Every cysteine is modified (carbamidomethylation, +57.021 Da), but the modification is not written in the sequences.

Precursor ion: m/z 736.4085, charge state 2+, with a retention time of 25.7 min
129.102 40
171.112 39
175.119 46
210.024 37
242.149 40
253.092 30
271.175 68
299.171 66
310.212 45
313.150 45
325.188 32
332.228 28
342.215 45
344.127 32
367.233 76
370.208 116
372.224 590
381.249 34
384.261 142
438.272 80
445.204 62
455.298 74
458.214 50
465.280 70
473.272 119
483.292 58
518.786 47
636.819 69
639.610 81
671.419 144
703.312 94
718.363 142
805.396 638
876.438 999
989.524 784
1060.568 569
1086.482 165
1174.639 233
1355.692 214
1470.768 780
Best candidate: LGAGLALASSSATPGAK
Match probability: 0.99
Formula: C63H110N18O22; Mass error: -1.2 ppm; Cleavages seen: 9 of 16; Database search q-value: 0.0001; From protein: Uncharacterized protein (CHLRE_09g416800v5, A8J525); Residues: 72-88; Taxon: Chlamydomonas reinhardtii; Residues the ladder does not order: L1-G2, S9-A12, P14-K17
Peak assignments: 372.224 [y4] | 473.272 [y5] | 805.396 [y9] | 876.438 [y10] | 989.524 [y11] | 1060.568 [y12] | 171.112 [b2] | 242.149 [b3] | 299.171 [b4] | 483.292 [b6] | 129.102 [y1-H2O] | 465.280 [b6-H2O] | 271.175 [a4] | 455.298 [a6]

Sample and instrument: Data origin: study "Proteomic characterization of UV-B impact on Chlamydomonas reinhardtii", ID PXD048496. Sample source (organism): Chlamydomonas reinhardtii. Experimental condition: material: cells, membrane-enriched pellet; treatment: UV-B; time: 16 h; medium: High Salt Medium. Cleaved with trypsin. The measurements were made on Q Exactive HF.